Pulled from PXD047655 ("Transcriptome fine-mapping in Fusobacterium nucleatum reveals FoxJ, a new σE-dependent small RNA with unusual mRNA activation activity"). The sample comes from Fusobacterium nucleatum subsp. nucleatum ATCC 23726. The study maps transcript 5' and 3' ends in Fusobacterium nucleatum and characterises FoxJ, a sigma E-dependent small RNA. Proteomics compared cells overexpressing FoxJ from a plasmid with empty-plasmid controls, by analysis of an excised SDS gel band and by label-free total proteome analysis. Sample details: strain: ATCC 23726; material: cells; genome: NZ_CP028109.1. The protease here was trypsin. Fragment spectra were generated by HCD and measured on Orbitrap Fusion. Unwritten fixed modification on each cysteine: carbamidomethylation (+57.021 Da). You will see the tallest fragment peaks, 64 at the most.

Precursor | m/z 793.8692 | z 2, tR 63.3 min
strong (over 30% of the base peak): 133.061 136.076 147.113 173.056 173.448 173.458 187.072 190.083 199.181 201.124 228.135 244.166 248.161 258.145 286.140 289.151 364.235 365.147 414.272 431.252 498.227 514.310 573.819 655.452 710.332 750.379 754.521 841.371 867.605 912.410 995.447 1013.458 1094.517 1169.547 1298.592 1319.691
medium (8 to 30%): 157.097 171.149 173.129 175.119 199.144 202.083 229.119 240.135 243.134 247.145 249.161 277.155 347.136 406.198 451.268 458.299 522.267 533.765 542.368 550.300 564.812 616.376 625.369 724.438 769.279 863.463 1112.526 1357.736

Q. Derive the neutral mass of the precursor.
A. First m/z − 1.00728, then × 2: 1585.724 Da.

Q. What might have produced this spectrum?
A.
1. LIHGECMATVGEVGN: 0.99

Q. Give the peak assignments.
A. 133.061 y1, 173.056 y2-NH3, 190.083 y2, 199.181 a2, 240.135 int TVG-H2O, 258.145 int TVG, 286.140 int VGE, 289.151 y3, 364.235 b3, 498.227 b9-H2O^2+, 550.300 b5, 710.332 b6, 841.371 b7, 912.410 b8, 995.447 b9-H2O, 1013.458 b9, 1094.517 b10-H2O, 1112.526 b10, 1169.547 b11, 1298.592 b12

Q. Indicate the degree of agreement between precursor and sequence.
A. The calculated m/z is 793.8687, so the error is +0.6 ppm.

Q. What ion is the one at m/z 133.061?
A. That's y1 at m/z 133.061, in other words the last residue (N), charge 1+.

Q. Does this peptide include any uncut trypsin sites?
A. It has none.

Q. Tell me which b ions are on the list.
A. b3, b5, b6, b7, b8, b9, b10, b11 and b12.